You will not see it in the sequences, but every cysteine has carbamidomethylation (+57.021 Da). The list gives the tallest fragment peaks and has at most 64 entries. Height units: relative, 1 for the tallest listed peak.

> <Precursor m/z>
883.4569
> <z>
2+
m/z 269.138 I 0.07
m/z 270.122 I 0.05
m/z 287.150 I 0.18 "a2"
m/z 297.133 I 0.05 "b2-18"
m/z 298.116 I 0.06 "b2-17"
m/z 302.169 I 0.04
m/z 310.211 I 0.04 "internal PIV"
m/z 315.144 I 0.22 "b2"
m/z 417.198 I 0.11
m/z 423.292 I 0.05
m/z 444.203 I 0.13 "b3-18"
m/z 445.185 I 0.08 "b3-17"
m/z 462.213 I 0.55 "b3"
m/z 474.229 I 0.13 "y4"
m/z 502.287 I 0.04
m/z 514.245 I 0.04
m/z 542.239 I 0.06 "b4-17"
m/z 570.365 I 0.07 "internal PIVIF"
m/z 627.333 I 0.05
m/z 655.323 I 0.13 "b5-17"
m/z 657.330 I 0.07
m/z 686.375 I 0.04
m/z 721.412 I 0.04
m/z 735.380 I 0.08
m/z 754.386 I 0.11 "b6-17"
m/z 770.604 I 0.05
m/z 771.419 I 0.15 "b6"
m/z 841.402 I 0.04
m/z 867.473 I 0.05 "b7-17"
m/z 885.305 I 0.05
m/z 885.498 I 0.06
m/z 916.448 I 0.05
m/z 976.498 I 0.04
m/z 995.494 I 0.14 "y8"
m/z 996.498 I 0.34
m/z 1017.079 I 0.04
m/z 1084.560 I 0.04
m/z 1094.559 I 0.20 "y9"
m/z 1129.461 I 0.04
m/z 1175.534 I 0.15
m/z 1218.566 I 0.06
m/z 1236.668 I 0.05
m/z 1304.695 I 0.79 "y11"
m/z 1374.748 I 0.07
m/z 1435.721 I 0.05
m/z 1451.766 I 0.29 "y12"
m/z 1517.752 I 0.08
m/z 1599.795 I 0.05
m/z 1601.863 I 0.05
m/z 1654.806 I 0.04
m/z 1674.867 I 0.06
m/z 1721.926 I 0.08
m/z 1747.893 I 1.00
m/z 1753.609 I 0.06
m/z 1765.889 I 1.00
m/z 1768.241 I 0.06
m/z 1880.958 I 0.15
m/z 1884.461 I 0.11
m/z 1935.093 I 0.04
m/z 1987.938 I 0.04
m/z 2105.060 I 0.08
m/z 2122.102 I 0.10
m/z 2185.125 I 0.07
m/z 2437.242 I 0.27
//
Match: QWFPIVIFFNPDSR (confidence 90%)
Formula: C87H120N20O20; Theoretical neutral mass: 1764.8988 Da; Bonds covered: 5 of 13; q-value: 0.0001; Protein's organism: Mus musculus; Neutral mass: 1764.899 Da; Residues the ladder does not order: Q1-W2, P4-I5, I7-N10, P11-R14

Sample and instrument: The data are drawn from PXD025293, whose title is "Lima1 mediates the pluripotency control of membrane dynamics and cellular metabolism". Organism(s): Mus musculus. Sample details: treatment: proximity-dependent biotinylation of Lima1 interactors; extract: anti-biotin antibody enrichment of biotinylated peptides. Protease: trypsin. Measurements were performed with timsTOF Pro as the instrument. Where isotope peaks gave a fragment's charge, it was converted to its singly charged m/z.